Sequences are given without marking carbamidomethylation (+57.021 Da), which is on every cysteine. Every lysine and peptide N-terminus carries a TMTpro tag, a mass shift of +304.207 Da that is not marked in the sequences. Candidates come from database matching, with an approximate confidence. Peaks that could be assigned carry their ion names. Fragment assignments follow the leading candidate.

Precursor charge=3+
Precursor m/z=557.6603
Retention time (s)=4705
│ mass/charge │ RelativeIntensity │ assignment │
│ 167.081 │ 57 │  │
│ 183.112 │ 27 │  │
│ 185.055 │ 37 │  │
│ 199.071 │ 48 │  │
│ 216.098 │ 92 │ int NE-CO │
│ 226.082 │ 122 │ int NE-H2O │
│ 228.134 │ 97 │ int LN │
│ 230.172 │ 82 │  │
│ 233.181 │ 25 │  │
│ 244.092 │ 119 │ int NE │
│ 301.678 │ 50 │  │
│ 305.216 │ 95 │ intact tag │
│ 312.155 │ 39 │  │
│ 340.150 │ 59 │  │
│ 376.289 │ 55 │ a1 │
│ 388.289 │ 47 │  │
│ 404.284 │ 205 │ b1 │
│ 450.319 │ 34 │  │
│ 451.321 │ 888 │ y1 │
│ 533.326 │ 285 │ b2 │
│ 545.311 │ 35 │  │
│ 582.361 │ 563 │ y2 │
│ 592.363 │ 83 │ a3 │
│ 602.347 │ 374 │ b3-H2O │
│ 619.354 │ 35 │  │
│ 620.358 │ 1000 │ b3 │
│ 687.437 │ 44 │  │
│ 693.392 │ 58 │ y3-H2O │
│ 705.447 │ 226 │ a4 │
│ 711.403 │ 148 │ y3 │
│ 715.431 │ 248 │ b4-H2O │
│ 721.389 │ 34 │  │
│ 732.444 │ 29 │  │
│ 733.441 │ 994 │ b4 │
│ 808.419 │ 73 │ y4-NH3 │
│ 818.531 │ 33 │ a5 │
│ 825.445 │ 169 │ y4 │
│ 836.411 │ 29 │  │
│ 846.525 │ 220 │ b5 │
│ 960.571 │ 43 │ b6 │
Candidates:
1. VESLLNEMK (confident)
Mods: only the fixed ones; Calculated mass: 1669.9570 Da; Mass error: +1.2 ppm; Intensity explained: 90%; Source protein: Centromere protein F (CENPF, P49454); Neutral mass: 1669.959 Da

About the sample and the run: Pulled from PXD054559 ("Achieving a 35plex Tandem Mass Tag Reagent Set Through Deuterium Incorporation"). The sample was obtained from Homo sapiens. Experimental condition: material: cells. The proteins underwent trypsin digestion. Fragmentation method: HCD.